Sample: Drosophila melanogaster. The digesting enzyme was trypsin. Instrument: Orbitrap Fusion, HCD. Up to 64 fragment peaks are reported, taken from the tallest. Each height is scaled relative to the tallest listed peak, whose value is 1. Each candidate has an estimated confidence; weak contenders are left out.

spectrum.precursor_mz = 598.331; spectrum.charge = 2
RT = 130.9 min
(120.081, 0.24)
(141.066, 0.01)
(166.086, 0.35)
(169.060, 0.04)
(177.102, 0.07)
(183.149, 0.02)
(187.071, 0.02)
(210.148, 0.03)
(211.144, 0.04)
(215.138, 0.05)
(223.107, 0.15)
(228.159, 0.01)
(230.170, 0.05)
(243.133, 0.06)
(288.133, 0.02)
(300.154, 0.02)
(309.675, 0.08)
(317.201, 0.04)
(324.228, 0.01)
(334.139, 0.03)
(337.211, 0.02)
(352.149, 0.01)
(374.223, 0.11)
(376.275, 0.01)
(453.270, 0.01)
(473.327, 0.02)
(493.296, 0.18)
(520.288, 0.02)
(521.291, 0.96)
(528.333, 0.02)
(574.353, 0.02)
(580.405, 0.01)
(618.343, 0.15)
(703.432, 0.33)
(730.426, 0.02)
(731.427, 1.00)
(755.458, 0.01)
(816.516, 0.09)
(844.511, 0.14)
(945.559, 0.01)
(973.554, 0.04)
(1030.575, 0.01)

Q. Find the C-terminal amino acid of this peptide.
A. Phenylalanine, symbol F.

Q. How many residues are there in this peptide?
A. Residues: 9.

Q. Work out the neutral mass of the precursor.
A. It is 1194.647 Da, since (m/z − 1.00728) × 2 gives that value.

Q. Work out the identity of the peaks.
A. 166.09 (y1), 223.11 (y2), 352.15 (y3), 317.20 (b1), 374.22 (b2), 521.29 (b3), 618.34 (b4), 731.43 (b5), 844.51 (b6), 973.55 (b7), 1030.58 (b8), 334.14 (y3-H2O), 493.30 (a3), 703.43 (a5), 816.52 (a6), 945.56 (a7), 169.06 (internal EG-H2O), 183.15 (internal PL-CO), 187.07 (internal EG), 211.14 (internal PL), 215.14 (internal IE-CO), 243.13 (internal IE), 300.15 (internal IEG), 324.23 (internal PLI), 453.27 (internal PLIE), 120.08 (immonium F), 230.17 (tag ion)

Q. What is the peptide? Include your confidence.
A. [+229.1629]-SGFPLIEGF - confident, 99%

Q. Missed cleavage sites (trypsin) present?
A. Count: 0.

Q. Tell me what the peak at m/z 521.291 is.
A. Peak m/z 521.291 -> b3: the first 3 residues (SGF), charge 1+.

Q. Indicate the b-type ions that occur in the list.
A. b1, b2, b3, b4, b5, b6, b7 and b8.

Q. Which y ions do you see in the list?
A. y1, y2 and y3.